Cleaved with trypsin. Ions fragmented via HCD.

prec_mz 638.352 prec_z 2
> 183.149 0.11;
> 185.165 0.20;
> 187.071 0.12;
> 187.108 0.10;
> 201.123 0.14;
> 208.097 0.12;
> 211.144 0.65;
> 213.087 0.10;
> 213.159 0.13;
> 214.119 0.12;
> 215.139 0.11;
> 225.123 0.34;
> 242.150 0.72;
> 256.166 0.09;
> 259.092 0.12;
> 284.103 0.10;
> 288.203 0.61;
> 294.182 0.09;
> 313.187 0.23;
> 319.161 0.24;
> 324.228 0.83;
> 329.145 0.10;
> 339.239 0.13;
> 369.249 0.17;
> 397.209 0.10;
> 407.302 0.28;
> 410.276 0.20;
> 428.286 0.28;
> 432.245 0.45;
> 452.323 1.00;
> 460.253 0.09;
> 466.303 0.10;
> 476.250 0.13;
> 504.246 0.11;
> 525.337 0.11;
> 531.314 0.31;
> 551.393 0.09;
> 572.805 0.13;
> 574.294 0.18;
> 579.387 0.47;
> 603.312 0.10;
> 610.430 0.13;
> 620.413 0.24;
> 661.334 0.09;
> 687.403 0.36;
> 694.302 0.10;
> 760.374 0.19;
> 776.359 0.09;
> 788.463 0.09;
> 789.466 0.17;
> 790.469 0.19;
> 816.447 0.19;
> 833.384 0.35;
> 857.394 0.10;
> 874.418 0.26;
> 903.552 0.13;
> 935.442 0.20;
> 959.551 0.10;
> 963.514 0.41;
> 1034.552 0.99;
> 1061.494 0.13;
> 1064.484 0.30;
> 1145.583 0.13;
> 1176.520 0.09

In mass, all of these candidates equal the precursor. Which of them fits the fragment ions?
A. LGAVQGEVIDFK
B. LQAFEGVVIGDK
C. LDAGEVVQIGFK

Best fit: B

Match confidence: 0.99
What each peak is: b2-NH3 225.123, b2 242.150, int GVV 256.166, b3 313.187, y3 319.161, int GVVI 369.249, y4 432.245, b4 460.253, y5 531.314, y11-H2O²⁺ 572.805, y7 687.403, y8 816.447, y9 963.514, y10 1034.552, y11-NH3 1145.583